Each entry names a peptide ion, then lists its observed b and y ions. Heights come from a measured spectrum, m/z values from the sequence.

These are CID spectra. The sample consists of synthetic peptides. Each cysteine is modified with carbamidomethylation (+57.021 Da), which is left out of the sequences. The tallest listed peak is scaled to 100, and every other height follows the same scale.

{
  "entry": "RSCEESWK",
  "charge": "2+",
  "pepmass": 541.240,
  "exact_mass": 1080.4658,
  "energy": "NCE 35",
  "mz_values": [244.140, 267.110, 275.137, 331.632, 333.192, 339.658, 375.148, 404.171, 419.674, 420.224, 463.190, 468.187, 533.214, 549.267, 662.256, 678.309, 749.288, 838.340, 925.372, 935.368],
  "intensity_values": [1, 1, 2, 1, 4, 1, 1, 4, 2, 12, 5, 7, 100, 3, 20, 2, 16, 2, 5, 24],
  "annotation": ["b2", "b4^2", "y4^2", "b5^2", "y2", "y5^2", "b6^2", "b3", "y6^2", "y3", "y7^2", "b7^2", "b4", "y4", "b5", "y5", "b6", "y6", "y7", "b7"]
}

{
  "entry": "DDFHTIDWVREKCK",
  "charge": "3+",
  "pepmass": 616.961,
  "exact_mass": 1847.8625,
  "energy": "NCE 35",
  "mz_values": [218.123, 231.061, 258.098, 307.143, 365.164, 378.130, 410.229, 422.677, 435.238, 503.269, 515.188, 560.782, 564.281, 565.251, 616.236, 643.302, 667.848, 707.823, 720.382, 729.320, 736.377, 771.870, 809.912, 819.451, 844.347, 851.886, 867.425, 1005.530, 1030.427, 1120.557, 1129.495, 1233.641, 1285.596, 1334.688, 1414.639, 1542.734],
  "intensity_values": [1, 5, 1, 12, 1, 3, 3, 1, 5, 100, 23, 13, 4, 2, 1, 5, 78, 7, 3, 7, 88, 14, 25, 3, 53, 35, 1, 4, 2, 1, 1, 1, 1, 1, 1, 1],
  "annotation": ["y3^2", "b2", "b4^2", "y2", "b6^2", "b3", "y6^2", "b7^2", "y3", "y7^2", "b4", "y8^2", "y4", "b9^2", "b5", "b10^2", "y10^2", "b11^2", "y5", "b6", "y11^2", "b12^2", "y12^2", "y6", "b7", "b13^2", "y13^2", "y7", "b8", "y8", "b9", "y9", "b10", "y10", "b11", "b12"]
}

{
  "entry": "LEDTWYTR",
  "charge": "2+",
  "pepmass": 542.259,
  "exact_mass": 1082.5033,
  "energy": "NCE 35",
  "mz_values": [175.119, 243.134, 276.167, 313.158, 358.161, 421.196, 439.230, 459.209, 485.717, 625.309, 645.288, 726.357, 808.351, 841.384, 909.399, 970.427],
  "intensity_values": [2, 31, 9, 1, 11, 1, 33, 12, 1, 24, 12, 15, 5, 100, 2, 6],
  "annotation": ["y1", "b2", "y2", "y4^2", "b3", "y6^2", "y3", "b4", "y7^2", "y4", "b5", "y5", "b6", "y6", "b7", "y7"]
}

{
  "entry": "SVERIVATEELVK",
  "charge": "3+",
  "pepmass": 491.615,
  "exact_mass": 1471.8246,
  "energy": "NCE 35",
  "mz_values": [147.113, 180.136, 187.108, 236.629, 246.181, 293.171, 309.179, 316.150, 342.706, 359.265, 359.703, 378.224, 395.221, 428.748, 444.755, 472.251, 501.298, 557.791, 579.348, 585.336, 614.333, 617.350, 643.869, 663.867, 684.404, 693.404, 718.398, 755.441, 789.435, 856.489, 888.504, 1001.588, 1114.574, 1227.658],
  "intensity_values": [2, 1, 15, 1, 3, 7, 1, 2, 28, 11, 11, 16, 15, 8, 8, 21, 1, 5, 4, 24, 13, 14, 100, 15, 16, 3, 26, 9, 47, 1, 2, 1, 1, 1],
  "annotation": ["y1", "y3^2", "b2", "b4^2", "y2", "b5^2", "y5^2", "b3", "b6^2", "y3", "y6^2", "b7^2", "y7^2", "b8^2", "y8^2", "b4", "y9^2", "b10^2", "y10^2", "b5", "b11^2", "y5", "y11^2", "b12^2", "b6", "y12^2", "y6", "b7", "y7", "b8", "y8", "y9", "b10", "b11"]
}

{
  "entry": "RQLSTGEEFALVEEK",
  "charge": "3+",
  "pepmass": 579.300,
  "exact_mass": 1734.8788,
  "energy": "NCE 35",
  "mz_values": [203.103, 243.145, 252.637, 276.155, 285.167, 309.179, 322.180, 344.697, 386.701, 398.251, 405.198, 418.232, 451.222, 482.753, 485.283, 504.266, 524.757, 547.274, 560.275, 575.785, 586.331, 616.817, 617.350, 626.309, 643.352, 666.351, 669.825, 688.388, 730.873, 772.395, 790.396, 795.394, 835.456, 901.437, 964.499, 1048.506, 1093.541, 1119.543, 1150.563, 1232.627, 1331.695],
  "intensity_values": [1, 2, 1, 11, 7, 1, 1, 2, 3, 7, 57, 20, 21, 7, 7, 74, 32, 11, 63, 1, 4, 44, 100, 1, 7, 90, 1, 48, 24, 12, 1, 25, 28, 17, 7, 2, 1, 3, 1, 1, 1],
  "annotation": ["y3^2", "b4^2", "y4^2", "y2", "b2", "y5^2", "b6^2", "y6^2", "b7^2", "b3", "y3", "y7^2", "b8^2", "y8^2", "b4", "y4", "b9^2", "y9^2", "b10^2", "y10^2", "b5", "b11^2", "y5", "y11^2", "b6", "b12^2", "y12^2", "y6", "b13^2", "b7", "y14^2", "b14^2", "y7", "b8", "y8", "b9", "y9", "b10", "y10", "b11", "b12"]
}

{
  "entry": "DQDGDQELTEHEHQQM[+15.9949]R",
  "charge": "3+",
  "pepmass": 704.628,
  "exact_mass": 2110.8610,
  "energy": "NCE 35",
  "mz_values": [244.093, 322.154, 358.169, 359.120, 416.141, 422.690, 450.213, 491.220, 531.168, 555.741, 578.271, 606.265, 634.755, 659.227, 662.807, 699.276, 715.330, 727.328, 767.806, 788.269, 791.357, 831.835, 844.373, 848.871, 877.382, 895.864, 901.353, 934.895, 969.382, 981.432, 998.924, 1002.401, 1110.474, 1131.444, 1211.522, 1268.503, 1324.606, 1397.545, 1453.649, 1581.707, 1696.734],
  "intensity_values": [8, 1, 1, 5, 1, 1, 1, 4, 3, 3, 2, 10, 1, 1, 15, 1, 2, 8, 1, 1, 12, 1, 1, 9, 70, 1, 1, 100, 1, 1, 1, 1, 1, 1, 1, 1, 1, 1, 1, 1, 1],
  "annotation": ["b2", "y2", "y5^2", "b3", "b4", "y6^2", "y3", "y7^2", "b5", "y8^2", "y4", "y9^2", "b11^2", "b6", "y10^2", "b12^2", "y5", "y11^2", "b13^2", "b7", "y12^2", "b14^2", "y6", "y13^2", "y14^2", "b15^2", "b8", "y15^2", "b16^2", "y7", "y16^2", "b9", "y8", "b10", "y9", "b11", "y10", "b12", "y11", "y12", "y13"]
}

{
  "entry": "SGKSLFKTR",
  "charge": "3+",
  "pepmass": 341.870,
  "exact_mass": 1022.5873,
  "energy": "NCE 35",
  "mz_values": [137.081, 145.061, 175.119, 202.634, 237.140, 273.156, 276.167, 276.169, 310.674, 332.711, 360.188, 374.721, 376.227, 404.262, 425.245, 440.274, 468.785, 473.272, 551.330, 620.340, 664.414, 748.435, 751.446],
  "intensity_values": [1, 8, 18, 8, 2, 5, 100, 100, 7, 17, 8, 5, 34, 69, 3, 35, 56, 31, 16, 15, 3, 1, 4],
  "annotation": ["b3^2", "b2", "y1", "y3^2", "b5^2", "b3", "y2", "y4^2", "b6^2", "y5^2", "b4", "b7^2", "y6^2", "y3", "b8^2", "y7^2", "y8^2", "b5", "y4", "b6", "y5", "b7", "y6"]
}

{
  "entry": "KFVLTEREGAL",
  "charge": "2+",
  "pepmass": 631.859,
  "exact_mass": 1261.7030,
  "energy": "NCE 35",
  "mz_values": [203.139, 260.160, 276.171, 295.189, 375.239, 388.201, 389.203, 437.761, 444.743, 488.323, 494.277, 502.282, 530.793, 545.304, 566.311, 567.811, 589.371, 674.347, 718.413, 775.394, 874.515, 888.479, 987.547, 1003.557, 1060.579, 1131.616, 1134.615],
  "intensity_values": [1, 1, 12, 1, 12, 1, 5, 2, 1, 26, 1, 13, 9, 23, 72, 4, 9, 28, 8, 90, 6, 98, 100, 6, 2, 2, 93],
  "annotation": ["y2", "y3", "b2", "b5^2", "b3", "y7^2", "y4", "b7^2", "y8^2", "b4", "y9^2", "b8^2", "b9^2", "y5", "b10^2", "y10^2", "b5", "y6", "b6", "y7", "b7", "y8", "y9", "b8", "b9", "b10", "y10"]
}